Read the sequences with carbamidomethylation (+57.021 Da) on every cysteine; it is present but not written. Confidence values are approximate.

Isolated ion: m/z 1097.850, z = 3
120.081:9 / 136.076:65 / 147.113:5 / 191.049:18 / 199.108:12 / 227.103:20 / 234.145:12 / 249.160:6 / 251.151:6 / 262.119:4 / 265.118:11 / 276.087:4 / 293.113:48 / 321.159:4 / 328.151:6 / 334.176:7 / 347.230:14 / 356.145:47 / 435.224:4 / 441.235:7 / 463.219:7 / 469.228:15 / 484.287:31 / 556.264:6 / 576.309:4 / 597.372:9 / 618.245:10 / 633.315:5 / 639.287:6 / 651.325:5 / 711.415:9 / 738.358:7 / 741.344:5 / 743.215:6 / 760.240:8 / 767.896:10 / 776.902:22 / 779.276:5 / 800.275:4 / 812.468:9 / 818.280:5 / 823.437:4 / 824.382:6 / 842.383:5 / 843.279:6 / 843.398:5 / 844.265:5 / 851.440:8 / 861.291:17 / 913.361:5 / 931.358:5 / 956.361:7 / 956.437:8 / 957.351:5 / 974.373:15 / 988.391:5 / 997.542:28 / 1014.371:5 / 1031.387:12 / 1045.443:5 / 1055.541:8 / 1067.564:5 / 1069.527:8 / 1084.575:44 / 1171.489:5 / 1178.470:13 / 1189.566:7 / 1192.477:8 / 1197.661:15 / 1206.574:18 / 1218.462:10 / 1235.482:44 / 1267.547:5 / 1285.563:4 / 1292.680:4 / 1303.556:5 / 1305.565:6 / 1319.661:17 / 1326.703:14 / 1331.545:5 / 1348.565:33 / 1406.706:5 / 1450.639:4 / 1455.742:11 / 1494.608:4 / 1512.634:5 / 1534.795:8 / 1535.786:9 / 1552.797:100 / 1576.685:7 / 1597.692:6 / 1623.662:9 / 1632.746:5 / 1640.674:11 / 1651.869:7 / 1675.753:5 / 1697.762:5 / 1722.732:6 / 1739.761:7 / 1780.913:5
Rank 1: [+43.0058]-M[+15.9949]GEDMHTIGFGIYEVPEELSGQTNIHLSK
How sure: 50%
Lower-ranked matches: [+43.0058]-MGEDM[+15.9949]HTIGFGIYEVPEELSGQTNIHLSK [45%]
Localization is not certain.
Protein match: Calpain-2 catalytic subunit (CAPN2, P17655)
Protein positions: 422-450
Observed mass: 3290.528 Da
Fragment ions (top candidate):
120.081,immonium F
136.076,immonium Y
147.113,y1
191.049,b1
199.108,int PE-CO
227.103,int PE
234.145,y2
251.151,int IH
262.119,int GFG
265.118,int YE-CO
293.113,int YE
334.176,int GIY
347.230,y3
356.145,int PEE
463.219,int GIYE
469.228,int PEEL
484.287,y4
556.264,int PEELS
597.372,y5
618.245,b11++
711.415,y6
760.240,b6
767.896,y14-H2O++
776.902,y14++
812.468,y7
843.279,b7-H2O
861.291,b7
956.361,b8-H2O
974.373,b8
997.542,y9
1031.387,b9
1084.575,y10
1171.489,b11-CH4SO
1178.470,b10
1197.661,y11
1235.482,b11
1326.703,y12
1348.565,b12
1455.742,y13
1534.795,y14-H2O
1535.786,y14-H2O isotope
1552.797,y14
1640.674,b14
1651.869,y15
1675.753,b15-CH4SO
1780.913,y16

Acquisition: In terms of species, the sample is from Homo sapiens. Experimental condition: clinical group: histologically normal; time: adult; material: CD4+ T cells; extract: basic reversed-phase peptide fractionation; method: basic reversed-phase fractionation, LTQ Orbitrap Elite; fraction: 24. Proteins were digested with trypsin. MS2 fragmentation method: HCD.